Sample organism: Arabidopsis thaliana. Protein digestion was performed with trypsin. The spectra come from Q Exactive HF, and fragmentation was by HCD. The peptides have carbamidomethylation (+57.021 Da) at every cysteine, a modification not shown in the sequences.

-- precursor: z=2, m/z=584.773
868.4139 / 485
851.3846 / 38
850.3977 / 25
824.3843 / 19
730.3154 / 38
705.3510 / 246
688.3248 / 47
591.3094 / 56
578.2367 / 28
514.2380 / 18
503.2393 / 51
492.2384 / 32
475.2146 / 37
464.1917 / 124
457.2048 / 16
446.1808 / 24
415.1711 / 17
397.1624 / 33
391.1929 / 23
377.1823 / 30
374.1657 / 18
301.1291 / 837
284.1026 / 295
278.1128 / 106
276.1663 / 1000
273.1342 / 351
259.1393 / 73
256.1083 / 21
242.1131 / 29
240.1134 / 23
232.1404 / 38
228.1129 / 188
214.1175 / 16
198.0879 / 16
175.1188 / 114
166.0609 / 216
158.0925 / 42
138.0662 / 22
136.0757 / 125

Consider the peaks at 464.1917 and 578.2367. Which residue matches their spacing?
Delta = 114.0450; match: asparagine (N) (residue mass 114.0429).

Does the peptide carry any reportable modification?
No reportable modification.

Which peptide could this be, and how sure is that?
YHYNVTDTR (high)

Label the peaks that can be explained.
y1 at 175.1188, y2 at 276.1663, y3 at 391.1929, y4 at 492.2384, y5 at 591.3094, y6 at 705.3510, y7 at 868.4139, y8++ at 503.2393, b2 at 301.1291, b3 at 464.1917, b4 at 578.2367, y1-NH3 at 158.0925, y2-NH3 at 259.1393, y3-NH3 at 374.1657, y4-NH3 at 475.2146, y6-NH3 at 688.3248, y7-H2O at 850.3977, y7-NH3 at 851.3846, b3-H2O at 446.1808, a2 at 273.1342, int. NV at 214.1175, int. YN at 278.1128, int. YNV at 377.1823, int. HYN at 415.1711, int. HYNV at 514.2380, imm Y at 136.0757